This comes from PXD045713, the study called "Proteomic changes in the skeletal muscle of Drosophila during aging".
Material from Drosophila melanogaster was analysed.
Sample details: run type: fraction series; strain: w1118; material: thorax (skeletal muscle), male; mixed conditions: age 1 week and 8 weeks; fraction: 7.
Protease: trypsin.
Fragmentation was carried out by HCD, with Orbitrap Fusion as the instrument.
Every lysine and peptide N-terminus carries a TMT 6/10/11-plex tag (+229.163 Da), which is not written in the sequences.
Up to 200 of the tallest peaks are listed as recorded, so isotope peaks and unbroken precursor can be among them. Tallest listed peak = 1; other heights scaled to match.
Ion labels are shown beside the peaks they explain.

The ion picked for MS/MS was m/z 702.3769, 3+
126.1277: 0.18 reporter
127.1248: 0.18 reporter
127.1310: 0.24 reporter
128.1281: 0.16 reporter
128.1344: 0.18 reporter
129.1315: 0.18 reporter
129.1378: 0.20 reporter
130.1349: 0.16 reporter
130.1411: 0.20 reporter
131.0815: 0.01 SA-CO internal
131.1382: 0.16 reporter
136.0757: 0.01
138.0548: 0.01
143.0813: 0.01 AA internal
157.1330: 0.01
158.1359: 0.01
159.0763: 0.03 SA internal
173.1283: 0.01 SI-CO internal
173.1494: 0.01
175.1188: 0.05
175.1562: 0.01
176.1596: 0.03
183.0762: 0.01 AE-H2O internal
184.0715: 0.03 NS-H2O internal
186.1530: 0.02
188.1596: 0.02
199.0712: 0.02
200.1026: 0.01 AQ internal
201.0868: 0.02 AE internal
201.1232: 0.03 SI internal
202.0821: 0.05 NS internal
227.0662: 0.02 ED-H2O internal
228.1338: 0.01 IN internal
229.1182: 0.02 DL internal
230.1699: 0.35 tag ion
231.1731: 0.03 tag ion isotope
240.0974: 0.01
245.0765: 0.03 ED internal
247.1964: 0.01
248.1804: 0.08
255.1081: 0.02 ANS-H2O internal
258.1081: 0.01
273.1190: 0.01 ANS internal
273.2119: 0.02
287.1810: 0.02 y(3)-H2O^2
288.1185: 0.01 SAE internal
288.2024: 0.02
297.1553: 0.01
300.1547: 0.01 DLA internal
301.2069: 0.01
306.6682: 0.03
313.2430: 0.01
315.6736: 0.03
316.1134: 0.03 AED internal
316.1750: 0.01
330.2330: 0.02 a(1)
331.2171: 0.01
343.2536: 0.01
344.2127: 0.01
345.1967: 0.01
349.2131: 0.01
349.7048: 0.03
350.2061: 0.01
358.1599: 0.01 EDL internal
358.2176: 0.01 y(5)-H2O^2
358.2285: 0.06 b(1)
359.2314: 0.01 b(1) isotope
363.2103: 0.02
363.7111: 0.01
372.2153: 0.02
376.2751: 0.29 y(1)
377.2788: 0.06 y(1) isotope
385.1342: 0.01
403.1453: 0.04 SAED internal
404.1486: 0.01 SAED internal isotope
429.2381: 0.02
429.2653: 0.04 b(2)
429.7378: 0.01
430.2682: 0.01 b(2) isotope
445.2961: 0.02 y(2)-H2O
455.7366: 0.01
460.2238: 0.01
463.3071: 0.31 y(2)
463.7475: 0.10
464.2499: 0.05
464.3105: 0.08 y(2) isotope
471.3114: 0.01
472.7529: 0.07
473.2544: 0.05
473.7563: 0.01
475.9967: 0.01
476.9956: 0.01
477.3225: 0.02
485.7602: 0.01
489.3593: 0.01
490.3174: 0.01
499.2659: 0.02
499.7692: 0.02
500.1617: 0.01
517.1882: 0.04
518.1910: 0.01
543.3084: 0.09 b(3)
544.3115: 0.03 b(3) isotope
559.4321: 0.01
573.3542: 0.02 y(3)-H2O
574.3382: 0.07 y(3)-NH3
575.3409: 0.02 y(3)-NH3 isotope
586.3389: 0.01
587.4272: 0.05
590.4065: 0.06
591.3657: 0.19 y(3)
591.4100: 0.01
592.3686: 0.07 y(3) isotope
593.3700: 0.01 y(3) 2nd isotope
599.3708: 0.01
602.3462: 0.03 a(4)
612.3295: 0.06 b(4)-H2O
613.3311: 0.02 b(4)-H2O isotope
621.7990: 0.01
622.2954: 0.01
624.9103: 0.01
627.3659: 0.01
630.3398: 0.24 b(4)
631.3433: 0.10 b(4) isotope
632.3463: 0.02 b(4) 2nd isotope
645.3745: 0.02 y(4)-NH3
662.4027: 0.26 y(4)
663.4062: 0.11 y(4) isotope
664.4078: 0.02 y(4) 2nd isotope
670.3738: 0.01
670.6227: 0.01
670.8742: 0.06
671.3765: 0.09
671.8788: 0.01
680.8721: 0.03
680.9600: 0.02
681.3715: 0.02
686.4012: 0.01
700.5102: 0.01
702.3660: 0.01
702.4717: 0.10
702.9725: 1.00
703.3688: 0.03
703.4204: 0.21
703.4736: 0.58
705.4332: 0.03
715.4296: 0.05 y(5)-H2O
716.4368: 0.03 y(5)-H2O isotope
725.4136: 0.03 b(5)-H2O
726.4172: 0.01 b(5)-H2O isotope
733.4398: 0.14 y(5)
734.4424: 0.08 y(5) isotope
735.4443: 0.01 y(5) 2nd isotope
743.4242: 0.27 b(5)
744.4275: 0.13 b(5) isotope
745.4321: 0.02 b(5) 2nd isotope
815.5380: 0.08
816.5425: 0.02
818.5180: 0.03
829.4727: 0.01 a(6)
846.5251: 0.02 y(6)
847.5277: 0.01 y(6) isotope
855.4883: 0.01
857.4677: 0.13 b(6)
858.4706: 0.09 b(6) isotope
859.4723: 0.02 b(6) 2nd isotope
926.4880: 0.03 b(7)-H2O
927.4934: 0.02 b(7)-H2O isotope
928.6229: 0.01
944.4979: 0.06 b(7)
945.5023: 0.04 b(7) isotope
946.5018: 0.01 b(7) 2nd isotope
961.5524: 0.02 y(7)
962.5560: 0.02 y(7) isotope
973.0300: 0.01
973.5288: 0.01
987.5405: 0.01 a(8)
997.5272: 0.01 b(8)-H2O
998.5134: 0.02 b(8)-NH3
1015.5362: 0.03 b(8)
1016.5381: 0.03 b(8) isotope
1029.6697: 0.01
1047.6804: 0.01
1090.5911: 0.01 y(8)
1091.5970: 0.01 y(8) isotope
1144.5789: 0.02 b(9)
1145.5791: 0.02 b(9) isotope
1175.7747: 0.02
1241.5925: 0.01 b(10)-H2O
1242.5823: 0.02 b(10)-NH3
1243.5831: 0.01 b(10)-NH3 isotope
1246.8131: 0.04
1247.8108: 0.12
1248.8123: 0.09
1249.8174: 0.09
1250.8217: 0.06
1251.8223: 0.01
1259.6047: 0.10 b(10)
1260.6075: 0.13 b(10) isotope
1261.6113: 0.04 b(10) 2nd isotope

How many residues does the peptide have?
Residues: 16.

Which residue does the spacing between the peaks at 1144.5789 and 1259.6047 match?
Gap 115.0258: aspartate (D), residue mass 115.0269.

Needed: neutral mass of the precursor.
(m/z − 1.00728) × 3 = 2104.109 Da.

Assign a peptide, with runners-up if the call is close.
QANSINSAEDLAAQSK, very high, 99%

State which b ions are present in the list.
b1, b2, b3, b4, b5, b6, b7, b8, b9 and b10.

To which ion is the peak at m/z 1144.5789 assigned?
Peak m/z 1144.5789 -> b(9): the first 9 residues (QANSINSAE), charge 1+.

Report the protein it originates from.
Clumsy, isoform B (clumsy, Q0E8N6), residues 649 to 664.